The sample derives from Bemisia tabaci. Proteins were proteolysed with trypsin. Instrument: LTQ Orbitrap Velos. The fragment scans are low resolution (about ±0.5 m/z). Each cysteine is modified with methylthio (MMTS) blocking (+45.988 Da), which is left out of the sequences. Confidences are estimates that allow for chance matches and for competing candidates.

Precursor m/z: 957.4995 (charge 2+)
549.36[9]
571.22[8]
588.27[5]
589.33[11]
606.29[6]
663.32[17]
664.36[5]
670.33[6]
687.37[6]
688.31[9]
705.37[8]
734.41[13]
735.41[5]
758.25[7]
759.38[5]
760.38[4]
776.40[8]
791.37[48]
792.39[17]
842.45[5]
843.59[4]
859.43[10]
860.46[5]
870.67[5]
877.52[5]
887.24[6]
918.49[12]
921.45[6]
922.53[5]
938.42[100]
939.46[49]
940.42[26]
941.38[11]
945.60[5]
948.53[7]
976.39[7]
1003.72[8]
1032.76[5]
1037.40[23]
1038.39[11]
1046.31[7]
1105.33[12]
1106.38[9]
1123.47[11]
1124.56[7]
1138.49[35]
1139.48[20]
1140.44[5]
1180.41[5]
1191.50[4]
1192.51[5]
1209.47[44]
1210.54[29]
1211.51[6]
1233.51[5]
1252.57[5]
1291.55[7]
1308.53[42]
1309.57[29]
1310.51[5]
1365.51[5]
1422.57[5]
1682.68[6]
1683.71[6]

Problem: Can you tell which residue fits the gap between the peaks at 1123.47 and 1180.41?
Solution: The two peaks differ by 56.94; this matches glycine (G), residue mass 57.02.

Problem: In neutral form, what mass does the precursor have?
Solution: Result 1912.984 Da; calc: (m/z − 1.00728) × 2.

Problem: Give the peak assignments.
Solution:
y5: 549.36
b6-H2O: 588.27
b6-NH3: 589.33
b6: 606.29
y6: 663.32
y6 iso1: 664.36
b7-H2O: 687.37
b7-NH3: 688.31
b7: 705.37
y7: 734.41
y7 iso1: 735.41
b8-H2O: 758.25
b8: 776.40
y8: 791.37
y8 iso1: 792.39
b9-H2O: 859.43
b9: 877.52
y9-NH3: 921.45
y9: 938.42
y9 iso1: 939.46
b10: 976.39
y10: 1037.40
y10 iso1: 1038.39
b11-H2O: 1105.33
b11-H2O iso1: 1106.38
b11: 1123.47
b11 iso1: 1124.56
y11: 1138.49
y11 iso1: 1139.48
b12: 1180.41
y12-H2O: 1191.50
y12-NH3: 1192.51
y12: 1209.47
y12 iso1: 1210.54
b13-H2O: 1233.51
y13-NH3: 1291.55
y13: 1308.53
y13 iso1: 1309.57
b14: 1365.51
b15: 1422.57
b17: 1682.68
b17 iso1: 1683.71

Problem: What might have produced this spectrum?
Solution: {"SSFNGIVATVFGANGFLGR": "secure"}

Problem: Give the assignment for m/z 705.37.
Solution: m/z 705.37 is identified as b7, representing the first 7 residues (SSFNGIV), charge 1+.

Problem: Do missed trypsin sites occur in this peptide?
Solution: None were missed.